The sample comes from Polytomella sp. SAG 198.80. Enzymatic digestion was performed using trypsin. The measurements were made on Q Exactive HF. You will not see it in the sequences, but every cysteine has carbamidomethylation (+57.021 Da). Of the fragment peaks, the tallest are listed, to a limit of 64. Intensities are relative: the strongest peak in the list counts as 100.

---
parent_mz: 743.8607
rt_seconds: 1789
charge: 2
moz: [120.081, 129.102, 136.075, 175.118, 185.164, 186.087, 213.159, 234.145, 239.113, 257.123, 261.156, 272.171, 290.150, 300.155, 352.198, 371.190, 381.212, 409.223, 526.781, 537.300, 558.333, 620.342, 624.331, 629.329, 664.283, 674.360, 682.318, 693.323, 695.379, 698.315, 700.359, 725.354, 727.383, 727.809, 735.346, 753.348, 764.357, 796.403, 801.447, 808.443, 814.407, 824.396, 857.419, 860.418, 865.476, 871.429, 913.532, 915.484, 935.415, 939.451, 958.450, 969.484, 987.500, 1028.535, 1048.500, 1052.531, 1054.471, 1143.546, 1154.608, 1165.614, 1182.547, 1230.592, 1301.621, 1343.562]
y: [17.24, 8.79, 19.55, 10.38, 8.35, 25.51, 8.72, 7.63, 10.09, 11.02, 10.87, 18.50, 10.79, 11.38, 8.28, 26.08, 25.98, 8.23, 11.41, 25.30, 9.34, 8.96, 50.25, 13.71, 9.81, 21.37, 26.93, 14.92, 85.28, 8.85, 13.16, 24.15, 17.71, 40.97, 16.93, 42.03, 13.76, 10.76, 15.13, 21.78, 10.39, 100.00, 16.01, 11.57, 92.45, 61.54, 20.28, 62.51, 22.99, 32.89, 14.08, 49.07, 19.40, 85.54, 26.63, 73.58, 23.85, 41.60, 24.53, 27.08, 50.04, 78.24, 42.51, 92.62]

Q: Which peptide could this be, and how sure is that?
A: ANASDYGLASGVFSK (prob. 0.99)

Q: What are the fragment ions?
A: immonium F 120.081, y1-H2O 129.102, immonium Y 136.075, b2 186.087, y2 234.145, b3-H2O 239.113, b3 257.123, y3 381.212, y5 537.300, y6 624.331, y7 695.379, p-NH3(2+) 735.346, y8 808.443, y9 865.476, y10 1028.535, y11 1143.546, y12 1230.592, y13 1301.621

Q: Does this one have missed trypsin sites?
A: Missed cleavages: none.

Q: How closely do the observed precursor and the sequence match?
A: Calculation gives m/z 743.8623, hence an error of -2.1 ppm.

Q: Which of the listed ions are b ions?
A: b2 and b3.